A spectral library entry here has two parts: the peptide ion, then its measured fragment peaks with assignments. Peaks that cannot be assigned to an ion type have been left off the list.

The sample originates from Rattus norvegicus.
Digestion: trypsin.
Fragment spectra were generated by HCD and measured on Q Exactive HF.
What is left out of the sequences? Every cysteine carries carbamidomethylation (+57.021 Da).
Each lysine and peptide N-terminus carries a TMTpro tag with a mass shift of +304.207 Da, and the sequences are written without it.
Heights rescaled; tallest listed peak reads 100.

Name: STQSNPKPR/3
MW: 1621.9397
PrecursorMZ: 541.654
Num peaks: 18
158.092 33 y1-NH3
175.119 100 y1
255.145 67 y2-NH3
272.171 80 y2
305.214 82 tag ion
392.246 45 b1
401.266 18 y4^2
475.283 21 b2-H2O
493.294 38 b2
593.358 13 a3
621.352 34 b3
690.373 20 b4-H2O
708.379 18 b4
784.493 20 y4-NH3
801.526 49 y4
822.420 47 b5
915.560 19 y5
1130.659 13 y7
Confidence: 0.99

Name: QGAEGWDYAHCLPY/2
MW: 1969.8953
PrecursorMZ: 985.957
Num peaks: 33
136.076 53 immonium Y
159.092 23 immonium W
181.109 11 int(AH-CO)
209.104 17 int(AH)
244.108 6 int(GW)
251.103 4 int(DY-CO)
270.102 8 int(HC-CO)
279.098 3 int(DY)
279.134 45 y2
298.097 29 int(HC)
302.114 7 int(WD)
305.215 13 tag ion
359.135 13 int(GWD)
369.134 10 int(AHC)
372.167 9 int(YAH)
405.278 7 a1
411.181 7 int(HCL)
433.274 34 b1
488.178 5 int(EGWD)
490.295 15 b2
533.338 6 a3
561.332 34 b3
662.381 6 a4
690.375 46 b4
710.335 9 b10^2
747.397 45 b5
905.481 10 a6
933.476 14 b6
1048.503 100 b7
1183.572 10 a8
1211.567 37 b8
1254.609 7 a9
1282.604 54 b9
Confidence: 0.99

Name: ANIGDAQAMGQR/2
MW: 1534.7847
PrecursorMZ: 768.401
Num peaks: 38
158.093 7 y1-NH3
175.119 28 y1
186.088 8 int(GQ)
200.103 6 int(AQ)
271.140 8 int(AQA)
286.140 3 int(IGD)
286.151 5 y2-NH3
305.215 12 tag ion
315.131 3 int(DAQ)
317.128 3 int(MGQ)
343.173 9 y3-NH3
348.257 12 a1
360.199 8 y3
376.252 19 b1
388.165 3 int(QAMG)
462.300 4 a2
474.213 7 y4-NH3
490.295 23 b2
491.240 7 y4
545.252 5 y5-NH3
562.278 7 y5
575.384 6 a3
603.380 8 b3
660.401 4 b4
673.311 3 y6-NH3
690.337 3 y6
744.347 3 y7-NH3
761.373 100 y7
775.428 20 b5
846.464 8 b6
859.376 3 y8-NH3
876.401 4 y8
933.422 9 y9
974.524 6 b7
1045.563 4 b8
1046.504 5 y10
1143.523 4 y11-NH3
1160.549 7 y11
Confidence: 0.99